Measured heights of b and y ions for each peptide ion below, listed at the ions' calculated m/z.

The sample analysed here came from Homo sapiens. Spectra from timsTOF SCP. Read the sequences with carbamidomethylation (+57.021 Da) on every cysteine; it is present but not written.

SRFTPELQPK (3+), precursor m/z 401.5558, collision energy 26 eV
244.140 ... 57 <b2>
244.166 ... 62 <y2>
295.158 ... 94 <b5^2>
356.205 ... 88 <y6^2>
372.224 ... 47 <y3>
391.209 ... 45 <b3>
406.729 ... 64 <y7^2>
485.308 ... 90 <y4>
492.257 ... 100 <b4>
528.777 ... 76 <b9^2>
558.314 ... 33 <y9^2>
614.351 ... 43 <y5>
711.404 ... 42 <y6>
718.352 ... 26 <b6>

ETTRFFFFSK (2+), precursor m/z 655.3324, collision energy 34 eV
528.282 ... 55 <y4>
675.350 ... 100 <y5>
929.452 ... 53 <b7>
1076.520 ... 74 <b8>
1163.552 ... 85 <b9>

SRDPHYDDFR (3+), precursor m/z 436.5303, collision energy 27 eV
244.140 ... 22 <b2>
297.143 ... 31 <b5^2>
322.187 ... 100 <y2>
359.167 ... 51 <b3>
426.685 ... 39 <y6^2>
436.188 ... 23 <b7^2>
437.214 ... 19 <y3>
456.220 ... 27 <b4>
475.212 ... 33 <y7^2>
493.702 ... 28 <b8^2>
532.725 ... 18 <y8^2>
552.241 ... 26 <y4>
593.279 ... 40 <b5>
715.305 ... 32 <y5>
852.363 ... 6 <y6>

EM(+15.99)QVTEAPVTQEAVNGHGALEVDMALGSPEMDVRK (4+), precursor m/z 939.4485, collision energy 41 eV
405.144 ... 100 <b3>
605.260 ... 45 <b5>
874.445 ... 60 <y7>
1018.499 ... 51 <y9>
1441.171 ... 8 <b28^2>

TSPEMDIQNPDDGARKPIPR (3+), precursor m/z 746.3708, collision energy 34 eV
415.182 ... 58 <b4>
447.785 ... 100 <y8^2>
505.299 ... 28 <y9^2>
546.223 ... 4 <b5>
610.404 ... 10 <y5>
611.339 ... 45 <y11^2>
661.250 ... 18 <b6>
668.360 ... 49 <y12^2>
732.389 ... 80 <y13^2>
774.334 ... 46 <b7>
788.931 ... 93 <y14^2>
846.445 ... 49 <y15^2>
894.563 ... 14 <y8>
902.392 ... 11 <b8>
911.965 ... 22 <y16^2>
976.486 ... 21 <y17^2>
1016.435 ... 30 <b9>
1025.013 ... 39 <y18^2>

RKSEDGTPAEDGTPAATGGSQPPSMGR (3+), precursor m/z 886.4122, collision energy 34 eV
450.213 ... 80 <y4>
537.753 ... 100 <y11^2>
547.266 ... 64 <y5>
608.791 ... 36 <y13^2>
644.318 ... 63 <y6>
657.317 ... 48 <y14^2>
672.805 ... 14 <b13^2>
673.326 ... 55 <b6>
756.850 ... 78 <b15^2>
772.377 ... 34 <y7>
774.374 ... 43 <b7>
792.368 ... 40 <b16^2>
842.892 ... 60 <b17^2>
859.409 ... 57 <y8>
916.431 ... 37 <y9>
973.452 ... 40 <y10>
1007.459 ... 50 <b21^2>
1074.500 ... 67 <y11>
1145.537 ... 49 <y12>
1243.555 ... 29 <b12>
1344.603 ... 34 <b13>